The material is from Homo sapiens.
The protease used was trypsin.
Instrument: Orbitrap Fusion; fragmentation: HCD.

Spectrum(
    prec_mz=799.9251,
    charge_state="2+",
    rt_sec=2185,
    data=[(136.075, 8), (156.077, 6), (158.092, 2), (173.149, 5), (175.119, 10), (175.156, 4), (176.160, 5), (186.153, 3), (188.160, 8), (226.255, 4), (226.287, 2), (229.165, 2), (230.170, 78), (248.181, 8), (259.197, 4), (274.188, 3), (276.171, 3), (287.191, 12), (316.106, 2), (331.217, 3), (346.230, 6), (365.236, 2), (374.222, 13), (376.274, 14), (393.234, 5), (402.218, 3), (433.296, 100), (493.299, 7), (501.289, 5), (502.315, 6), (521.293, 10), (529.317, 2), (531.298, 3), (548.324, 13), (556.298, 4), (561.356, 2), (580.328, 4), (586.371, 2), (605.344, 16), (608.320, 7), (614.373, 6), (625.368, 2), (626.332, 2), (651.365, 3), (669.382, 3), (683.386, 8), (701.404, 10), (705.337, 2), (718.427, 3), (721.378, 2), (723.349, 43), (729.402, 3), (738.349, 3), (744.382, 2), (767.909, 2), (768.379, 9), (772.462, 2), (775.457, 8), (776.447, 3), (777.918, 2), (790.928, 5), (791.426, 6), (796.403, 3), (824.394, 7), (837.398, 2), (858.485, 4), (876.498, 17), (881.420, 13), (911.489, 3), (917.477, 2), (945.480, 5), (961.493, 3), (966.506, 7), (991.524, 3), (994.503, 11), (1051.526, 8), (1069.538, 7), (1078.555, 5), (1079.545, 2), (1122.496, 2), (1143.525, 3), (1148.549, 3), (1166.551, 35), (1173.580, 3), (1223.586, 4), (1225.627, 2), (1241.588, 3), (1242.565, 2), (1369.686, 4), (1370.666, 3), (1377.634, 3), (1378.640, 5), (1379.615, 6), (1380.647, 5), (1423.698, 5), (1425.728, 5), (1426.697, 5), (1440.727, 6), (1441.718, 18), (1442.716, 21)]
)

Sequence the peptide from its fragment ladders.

The precursor at m/z 799.9251, charge 2+, has a neutral mass of 1597.836 Da.

y fragments, read from the C-terminus, starting with one water and one proton (19.018):
y1 376.274: +357.256 = K(+229.16)
y2 433.296: +57.022 = G
y3 548.324: +115.028 = D
y4 605.344: +57.020 = G
y5 718.427: +113.083 = L/I
y6 775.457: +57.030 = G
y7 876.498: +101.041 = T
y8 991.524: +115.026 = D
y9 1078.555: +87.031 = S
y10 1225.627: +147.072 = F
Spacing between the final y ion and MH+: 373.22 = a gap that may be G + S, after taking off the terminal +229.16 (this step gives no order)

b ions: N-terminus first, starting mass one proton (1.007):
b1 287.191: +286.184 = G with the terminal +229.16
b2 374.222: +87.031 = S
b3 521.293: +147.071 = F
b4 608.320: +87.027 = S
b5 723.349: +115.029 = D
b6 824.394: +101.045 = T
b7 881.420: +57.026 = G
b8 994.503: +113.083 = L/I
b9 1051.526: +57.023 = G
b10 1166.551: +115.025 = D
b11 1223.586: +57.035 = G
From the final b ion to the whole peptide (MH+ minus water): 357.25 = K(+229.16)

This spectrum was matched to (tmt)-GSFSDTGLGDGK(tmt), which has a computed mass of 1597.835 Da. The ladders do not distinguish L from I.

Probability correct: 0.99
Interpreted peaks:
m/z 433.296: y2+
m/z 230.170: cleaved tag
m/z 723.349: b5+
m/z 1166.551: b10+
m/z 876.498: y7+
m/z 605.344: y4+
m/z 376.274: y1+
m/z 374.222: b2+
m/z 881.420: b7+
m/z 548.324: y3+
m/z 287.191: b1+
m/z 994.503: b8+
m/z 701.404: y5-NH3+
m/z 521.293: b3+
m/z 775.457: y6+
m/z 1051.526: b9+
m/z 493.299: a3+
m/z 966.506: a8+
m/z 824.394: b6+
m/z 608.320: b4+
m/z 346.230: a2+
m/z 791.426: prec-H2O++ isotope
m/z 1078.555: y9+
m/z 790.928: prec-H2O++
m/z 858.485: y7-H2O+
m/z 580.328: a4+
m/z 259.197: a1+
m/z 1223.586: b11+
m/z 718.427: y5+
m/z 1148.549: b10-H2O+
m/z 991.524: y8+
m/z 531.298: y3-NH3+
m/z 796.403: a6+
m/z 1225.627: y10+
m/z 705.337: b5-H2O+